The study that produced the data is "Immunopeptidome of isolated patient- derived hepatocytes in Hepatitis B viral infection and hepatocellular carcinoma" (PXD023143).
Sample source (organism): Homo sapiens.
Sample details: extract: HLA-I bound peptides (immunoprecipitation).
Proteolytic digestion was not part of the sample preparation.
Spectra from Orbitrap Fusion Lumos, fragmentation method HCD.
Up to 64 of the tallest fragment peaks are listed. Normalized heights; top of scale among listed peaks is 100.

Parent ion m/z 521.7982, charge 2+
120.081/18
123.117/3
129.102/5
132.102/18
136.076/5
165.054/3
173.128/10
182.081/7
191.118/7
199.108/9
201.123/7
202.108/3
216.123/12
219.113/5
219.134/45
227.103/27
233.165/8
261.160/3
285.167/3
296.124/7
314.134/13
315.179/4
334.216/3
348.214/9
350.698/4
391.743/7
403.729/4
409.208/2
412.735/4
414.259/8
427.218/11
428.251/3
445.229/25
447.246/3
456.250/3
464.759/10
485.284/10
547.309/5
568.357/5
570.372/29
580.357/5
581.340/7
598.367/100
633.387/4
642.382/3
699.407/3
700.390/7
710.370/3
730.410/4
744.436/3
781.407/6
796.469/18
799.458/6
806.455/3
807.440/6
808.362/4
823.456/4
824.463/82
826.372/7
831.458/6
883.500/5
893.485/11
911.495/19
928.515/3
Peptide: QRISLPESL
Posterior probability: 99%
Chemical formula: C45H79N13O15
Calculated monoisotopic mass: 1041.5819 Da
Mass error: -0.0 ppm
Backbone bonds with an ion: 6 of 8
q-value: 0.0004
Neutral mass: 1041.582 Da
Residues the ladder does not order: Q1-R2, I3-S4
Ions assigned: y1 (132.102), int PE-CO (199.108), y2-H2O (201.123), y2 (219.134), int PE (227.103), b2 (285.167), int PES-H2O (296.124), int PES (314.134), b6++ (348.214), b7-H2O++ (403.729), b7++ (412.735), y4-H2O (427.218), y4 (445.229), b8-H2O++ (447.246), b8++ (456.250), b4 (485.284), a5 (570.372), b5-H2O (580.357), b5-NH3 (581.340), b5 (598.367), a7 (796.469), b7-H2O (806.455), b7-NH3 (807.440), b7 (824.463), a8 (883.500), b8-H2O (893.485), b8 (911.495)